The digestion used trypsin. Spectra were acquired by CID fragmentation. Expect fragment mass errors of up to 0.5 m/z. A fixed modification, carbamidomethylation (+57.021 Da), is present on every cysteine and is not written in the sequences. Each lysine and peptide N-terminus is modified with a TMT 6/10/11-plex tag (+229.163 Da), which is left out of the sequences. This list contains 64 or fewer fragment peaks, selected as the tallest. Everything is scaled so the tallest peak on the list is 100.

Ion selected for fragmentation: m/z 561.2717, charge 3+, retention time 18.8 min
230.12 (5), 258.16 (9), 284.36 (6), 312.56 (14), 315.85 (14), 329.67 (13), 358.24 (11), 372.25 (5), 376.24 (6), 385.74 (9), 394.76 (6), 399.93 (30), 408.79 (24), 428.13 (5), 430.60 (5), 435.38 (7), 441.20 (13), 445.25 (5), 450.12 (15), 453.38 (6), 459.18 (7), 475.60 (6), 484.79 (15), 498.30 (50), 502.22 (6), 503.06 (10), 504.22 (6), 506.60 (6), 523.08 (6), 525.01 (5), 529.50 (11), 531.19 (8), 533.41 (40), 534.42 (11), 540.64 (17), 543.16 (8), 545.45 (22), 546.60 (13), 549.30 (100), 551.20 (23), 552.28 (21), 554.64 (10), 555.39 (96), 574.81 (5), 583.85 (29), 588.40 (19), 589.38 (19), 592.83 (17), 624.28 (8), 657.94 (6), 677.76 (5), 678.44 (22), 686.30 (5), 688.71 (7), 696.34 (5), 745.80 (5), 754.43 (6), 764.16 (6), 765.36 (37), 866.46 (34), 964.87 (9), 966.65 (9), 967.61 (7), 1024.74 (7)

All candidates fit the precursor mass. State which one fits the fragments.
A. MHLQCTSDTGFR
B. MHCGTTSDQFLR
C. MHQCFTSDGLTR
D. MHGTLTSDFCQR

Answer: B (MHCGTTSDQFLR). Series b and y, matched ions: 4 for A, 16 for B, 3 for C and 5 for D.

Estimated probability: 99%
Identified fragments:
- 435.38: y3
- 678.44: y5
- 765.36: y6
- 866.46: y7
- 592.83: y10^2+
- 498.30: b2
- 329.67: b3^2+
- 358.24: b4^2+
- 408.79: b5^2+
- 459.18: b6^2+
- 503.06: b7^2+
- 624.28: b9^2+
- 754.43: b11^2+
- 583.85: y10-18^2+
- 555.39: parent-18^3+